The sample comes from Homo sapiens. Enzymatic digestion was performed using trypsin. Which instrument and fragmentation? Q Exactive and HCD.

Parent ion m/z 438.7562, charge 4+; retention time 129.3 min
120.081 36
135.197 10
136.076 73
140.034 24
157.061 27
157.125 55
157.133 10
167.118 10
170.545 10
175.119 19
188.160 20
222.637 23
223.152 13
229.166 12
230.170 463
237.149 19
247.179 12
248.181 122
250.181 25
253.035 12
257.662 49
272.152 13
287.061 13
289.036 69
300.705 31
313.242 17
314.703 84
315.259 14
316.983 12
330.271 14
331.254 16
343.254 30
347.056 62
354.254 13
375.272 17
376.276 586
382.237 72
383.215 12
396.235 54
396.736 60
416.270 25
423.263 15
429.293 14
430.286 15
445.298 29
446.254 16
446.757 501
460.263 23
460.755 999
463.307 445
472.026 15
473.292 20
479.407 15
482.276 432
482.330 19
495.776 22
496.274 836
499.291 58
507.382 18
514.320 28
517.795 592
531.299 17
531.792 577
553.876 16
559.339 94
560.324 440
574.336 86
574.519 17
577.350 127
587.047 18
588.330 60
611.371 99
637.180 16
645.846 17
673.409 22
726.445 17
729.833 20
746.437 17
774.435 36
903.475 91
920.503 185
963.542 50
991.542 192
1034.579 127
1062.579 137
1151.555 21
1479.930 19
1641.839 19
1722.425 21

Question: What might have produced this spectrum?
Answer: (tmt)-LREYEAALNSK(tmt)
Probability: 0.99
Lower-ranked matches: n/a

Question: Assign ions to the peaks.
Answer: 376.276: y1 +K(tmt) | 463.307: y2 +S | 577.350: y3 +N | 343.254: b1 +(tmt)-L | 250.181: b2^2+ +R | 314.703: b3^2+ +E | 396.235: b4^2+ +Y | 920.503: b5 +E | 460.755: b5^2+ | 991.542: b6 +A | 496.274: b6^2+ | 1062.579: b7 +A | 531.792: b7^2+ | 588.330: b8^2+ +L | 445.298: y2-H2O | 223.152: y2-H2O^2+ | 559.339: y3-H2O | 560.324: y3-NH3 | 673.409: y4-NH3 | 482.330: b2-NH3 | 611.371: b3-NH3 | 774.435: b4-NH3 | 903.475: b5-NH3 | 315.259: a1 | 963.542: a6 | 1034.579: a7 | 136.076: imm Y | 230.170: cleaved tag

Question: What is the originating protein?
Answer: Lamin-B1 (LMNB1, P20700), residues 135 to 145.